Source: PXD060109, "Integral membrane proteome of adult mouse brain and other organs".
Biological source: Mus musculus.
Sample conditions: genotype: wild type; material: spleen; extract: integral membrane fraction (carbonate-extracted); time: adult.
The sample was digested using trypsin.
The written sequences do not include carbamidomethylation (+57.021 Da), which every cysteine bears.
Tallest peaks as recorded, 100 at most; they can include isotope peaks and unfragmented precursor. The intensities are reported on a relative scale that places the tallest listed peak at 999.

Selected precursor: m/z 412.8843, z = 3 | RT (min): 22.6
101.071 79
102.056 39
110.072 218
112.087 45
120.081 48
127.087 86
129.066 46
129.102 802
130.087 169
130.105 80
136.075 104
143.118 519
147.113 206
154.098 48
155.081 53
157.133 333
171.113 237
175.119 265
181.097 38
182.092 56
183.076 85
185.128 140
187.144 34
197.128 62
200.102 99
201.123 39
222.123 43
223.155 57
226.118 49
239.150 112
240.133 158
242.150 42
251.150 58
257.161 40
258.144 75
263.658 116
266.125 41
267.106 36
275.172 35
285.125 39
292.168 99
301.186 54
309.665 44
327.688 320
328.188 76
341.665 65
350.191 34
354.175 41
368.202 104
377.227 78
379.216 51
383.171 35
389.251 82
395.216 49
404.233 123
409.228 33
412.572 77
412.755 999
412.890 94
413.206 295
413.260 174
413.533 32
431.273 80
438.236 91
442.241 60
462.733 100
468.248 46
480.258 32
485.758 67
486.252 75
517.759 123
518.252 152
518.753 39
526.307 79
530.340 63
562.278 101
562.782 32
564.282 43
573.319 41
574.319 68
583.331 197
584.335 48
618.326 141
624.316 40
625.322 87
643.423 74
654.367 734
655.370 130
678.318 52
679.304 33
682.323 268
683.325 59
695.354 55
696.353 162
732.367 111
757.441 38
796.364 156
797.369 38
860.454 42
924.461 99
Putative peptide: LAQKNPM[Oxidation]YQK (near certain)
PTMs: oxidation on M7; Chemical formula: C54H89N15O16S; Error: -1.8 ppm; Cleavages seen: 8 of 9; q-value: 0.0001; Protein's organism: Mus musculus
What each peak is: 147.113 = y1, 275.172 = y2, 438.236 = y3, 682.323 = y5, 341.665 = y5^2+, 796.364 = y6, 924.461 = y7, 462.733 = y7^2+, 562.278 = y9^2+, 185.128 = b2, 129.102 = y1-H2O, 130.087 = y1-NH3, 257.161 = y2-H2O, 258.144 = y2-NH3, 618.326 = y5-CH4SO, 309.665 = y5-CH4SO^2+, 732.367 = y6-CH4SO, 518.252 = y8-NH3^2+, 157.133 = a2, 442.241 = int. AQKN, 101.071 = Imm-Q, 136.075 = Imm-Y, 130.105 = y1-H2O iso1, 518.753 = y8-NH3^2+ iso1, 562.782 = y9^2+ iso1, 683.325 = y5 iso1, 797.369 = y6 iso1